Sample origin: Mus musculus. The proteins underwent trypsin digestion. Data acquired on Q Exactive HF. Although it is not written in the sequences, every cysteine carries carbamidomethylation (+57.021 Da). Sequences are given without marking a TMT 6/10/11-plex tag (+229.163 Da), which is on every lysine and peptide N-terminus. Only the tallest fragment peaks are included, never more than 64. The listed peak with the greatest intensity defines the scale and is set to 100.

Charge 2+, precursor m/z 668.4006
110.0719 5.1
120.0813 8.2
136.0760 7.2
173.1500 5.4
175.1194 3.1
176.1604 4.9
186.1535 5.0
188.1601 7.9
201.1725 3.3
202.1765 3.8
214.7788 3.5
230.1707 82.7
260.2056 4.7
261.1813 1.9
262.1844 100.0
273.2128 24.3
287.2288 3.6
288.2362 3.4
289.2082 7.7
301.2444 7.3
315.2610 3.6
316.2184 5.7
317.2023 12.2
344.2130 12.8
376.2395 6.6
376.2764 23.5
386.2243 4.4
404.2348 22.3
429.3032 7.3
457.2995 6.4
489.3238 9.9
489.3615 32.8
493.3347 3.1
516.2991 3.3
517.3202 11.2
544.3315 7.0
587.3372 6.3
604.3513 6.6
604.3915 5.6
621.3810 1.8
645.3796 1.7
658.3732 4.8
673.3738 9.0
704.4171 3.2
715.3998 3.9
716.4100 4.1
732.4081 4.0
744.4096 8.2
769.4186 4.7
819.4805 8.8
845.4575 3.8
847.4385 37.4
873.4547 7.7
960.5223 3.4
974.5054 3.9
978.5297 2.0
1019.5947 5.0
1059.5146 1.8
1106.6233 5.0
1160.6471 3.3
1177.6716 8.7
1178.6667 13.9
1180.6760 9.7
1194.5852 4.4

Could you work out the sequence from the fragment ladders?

The neutral mass of the precursor (m/z 668.4006, 2+) is 1334.787 Da.

In the y series, reading runs from the C-terminus and begins at water plus a proton (19.018):
y1 376.2764: +357.2586 = K(+229.16)
y2 489.3615: +113.0851 = L/I
y3 604.3915: +115.0300 = D
y5 819.4805: +215.0890 = a mass that would fit N + T, or Q + S
y7 1019.5947: +200.1142 = a mass that would fit L/I + S, or T + V
Delta mass, final y ion to intact peptide (MH+): 316.20 = S with the terminal +229.16

b series, N-terminal end first, starting from the mass of a proton (1.007):
b1 317.2023: +316.1950 = S with the terminal +229.16
b2 404.2348: +87.0325 = S
b3 517.3202: +113.0854 = L/I
b4 604.3513: +87.0311 = S
b5 732.4081: +128.0568 = Q
b6 847.4385: +115.0304 = D
b7 960.5223: +113.0838 = L/I
(MH+ - H2O) less the final b ion: 357.26 = K(+229.16)

Matched peptide: SSISQDLK. Calculated mass: 1334.781 Da. Note that the steps do not separate L from I.

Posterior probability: 99%
Peak annotations: 376.2764 [y1], 489.3615 [y2], 604.3915 [y3], 819.4805 [y5], 1019.5947 [y7], 317.2023 [b1], 404.2348 [b2], 517.3202 [b3], 604.3513 [b4], 732.4081 [b5], 847.4385 [b6], 960.5223 [b7], 386.2243 [b2-H2O], 289.2082 [a1], 376.2395 [a2], 489.3238 [a3], 704.4171 [a5], 230.1707 [tag ion]